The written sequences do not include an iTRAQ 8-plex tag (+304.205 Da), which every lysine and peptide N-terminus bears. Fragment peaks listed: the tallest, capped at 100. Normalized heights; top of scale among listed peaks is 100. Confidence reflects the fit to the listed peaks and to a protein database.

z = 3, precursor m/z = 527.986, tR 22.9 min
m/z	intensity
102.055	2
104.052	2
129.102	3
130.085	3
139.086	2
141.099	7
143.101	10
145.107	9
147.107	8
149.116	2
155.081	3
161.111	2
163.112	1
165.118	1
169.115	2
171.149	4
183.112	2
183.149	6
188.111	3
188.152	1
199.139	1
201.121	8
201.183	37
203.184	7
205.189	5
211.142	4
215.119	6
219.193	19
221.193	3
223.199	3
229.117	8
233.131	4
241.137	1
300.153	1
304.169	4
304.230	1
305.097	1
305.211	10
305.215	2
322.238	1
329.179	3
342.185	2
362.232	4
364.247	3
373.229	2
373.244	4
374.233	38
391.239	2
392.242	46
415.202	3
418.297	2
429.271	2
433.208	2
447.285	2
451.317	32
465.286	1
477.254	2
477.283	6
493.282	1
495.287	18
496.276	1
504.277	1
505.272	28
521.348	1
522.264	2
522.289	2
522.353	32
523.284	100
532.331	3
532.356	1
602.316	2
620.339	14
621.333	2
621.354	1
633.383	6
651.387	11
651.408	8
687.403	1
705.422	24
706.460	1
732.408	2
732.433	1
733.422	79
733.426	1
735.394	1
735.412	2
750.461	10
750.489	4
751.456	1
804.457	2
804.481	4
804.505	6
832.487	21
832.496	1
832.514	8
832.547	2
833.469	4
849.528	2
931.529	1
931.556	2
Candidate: SMPLVVEAK
Estimated confidence: 99%
Mods: only the fixed ones; Formula: C57[13C]14H124N16[15N]2O19S; Explained intensity: 64%; Backbone bonds with an ion: 8 of 8; Neutral mass: 1580.936 Da
Fragment matches:
imm(E): 102.055
imm(M): 104.052
internal-VV-CO: 171.149
internal-PL-CO: 183.149
internal-VV: 199.139
internal-VE-CO: 201.121
internal-PL: 211.142
internal-VE: 229.117
internal-VEA: 300.153
cleaved tag: 305.211
internal-MPL: 342.185
a1: 364.247
b1: 392.242
y1: 451.317
a2: 495.287
b2-H2O: 505.272
y2: 522.353
b2: 523.284
b3-H2O: 602.316
b3: 620.339
b3 13C: 621.333
y3-H2O: 633.383
y3: 651.408
a4: 705.422
b4: 733.422
y4-NH3: 733.426
y4: 750.461
y4 13C: 751.456
a5: 804.505
b5: 832.487
y5-NH3: 832.514
y5: 849.528
b6: 931.556

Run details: The sample was prepared from Thermococcus eurythermalis. Experimental condition: strain: A501; material: cells; medium: Thermococcales rich medium; time: mid-exponential phase; mixed conditions: pH 4, pH 7 (control), pH 9; genome: CP008887-CP008888. The protein sample was treated with trypsin for digestion. Acquired on TripleTOF 5600.